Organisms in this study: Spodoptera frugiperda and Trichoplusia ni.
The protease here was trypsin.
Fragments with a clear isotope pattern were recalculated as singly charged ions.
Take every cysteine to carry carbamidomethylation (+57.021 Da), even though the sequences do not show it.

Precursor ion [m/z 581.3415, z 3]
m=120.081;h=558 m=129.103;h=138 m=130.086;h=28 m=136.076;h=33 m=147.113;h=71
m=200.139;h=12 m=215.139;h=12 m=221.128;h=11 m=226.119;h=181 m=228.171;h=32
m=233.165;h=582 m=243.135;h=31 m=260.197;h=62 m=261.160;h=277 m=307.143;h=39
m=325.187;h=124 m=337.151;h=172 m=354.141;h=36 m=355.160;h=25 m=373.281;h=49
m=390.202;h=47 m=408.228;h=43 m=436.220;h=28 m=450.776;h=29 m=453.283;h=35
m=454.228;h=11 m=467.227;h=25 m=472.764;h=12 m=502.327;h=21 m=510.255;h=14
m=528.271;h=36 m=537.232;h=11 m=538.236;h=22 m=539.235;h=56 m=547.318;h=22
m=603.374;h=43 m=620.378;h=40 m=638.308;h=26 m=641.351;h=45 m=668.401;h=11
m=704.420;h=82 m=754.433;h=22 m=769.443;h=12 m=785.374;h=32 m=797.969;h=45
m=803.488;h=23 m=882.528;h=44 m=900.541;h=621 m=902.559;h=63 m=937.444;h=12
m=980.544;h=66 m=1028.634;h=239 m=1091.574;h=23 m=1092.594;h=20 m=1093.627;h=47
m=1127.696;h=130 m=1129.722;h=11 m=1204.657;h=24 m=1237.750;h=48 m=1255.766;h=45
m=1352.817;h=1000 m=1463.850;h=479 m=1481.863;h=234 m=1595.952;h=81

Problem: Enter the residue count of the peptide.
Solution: It has 15 residues.

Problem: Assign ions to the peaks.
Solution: 147.113 = y1 | 260.197 = y2 | 373.281 = y3 | 502.327 = y4 | 603.374 = y5 | 704.420 = y6 | 803.488 = y7 | 900.541 = y8 | 450.776 = y8^2 | 1028.634 = y9 | 1127.696 = y10 | 1255.766 = y11 | 1352.817 = y12 | 1481.863 = y13 | 797.969 = y14^2 | 261.160 = b2 | 390.202 = b3 | 129.103 = y1-H2O | 130.086 = y1-NH3 | 882.528 = y8-H2O | 1237.750 = y11-H2O | 668.401 = y12-NH3^2 | 1463.850 = y13-H2O | 233.165 = a2 | 215.139 = int. LE-CO | 226.119 = int. PQ | 228.171 = int. VK | 243.135 = int. LE | 325.187 = int. PQV | 337.151 = int. EPQ-H2O | 355.160 = int. EPQ | 453.283 = int. PQVK | 454.228 = int. EPQV | 528.271 = int. PVTTE | 641.351 = int. PVTTEL | 120.081 = F immonium

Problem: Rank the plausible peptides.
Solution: FLEPQVKPVTTELLK
Chance of being right: 99%

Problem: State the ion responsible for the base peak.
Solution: Ion: y12. m/z: 1352.817. Corresponds to the last 12 residues (PQVKPVTTELLK), charge 1+.

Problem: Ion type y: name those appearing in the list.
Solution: y1, y2, y3, y4, y5, y6, y7, y8, y9, y10, y11, y12, y13 and y14.

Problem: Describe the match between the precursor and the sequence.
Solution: The computed m/z is 581.3415; the error is therefore +0.1 ppm.

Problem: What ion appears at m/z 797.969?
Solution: m/z 797.969 = y14^2; the last 14 residues (LEPQVKPVTTELLK), charge 2+.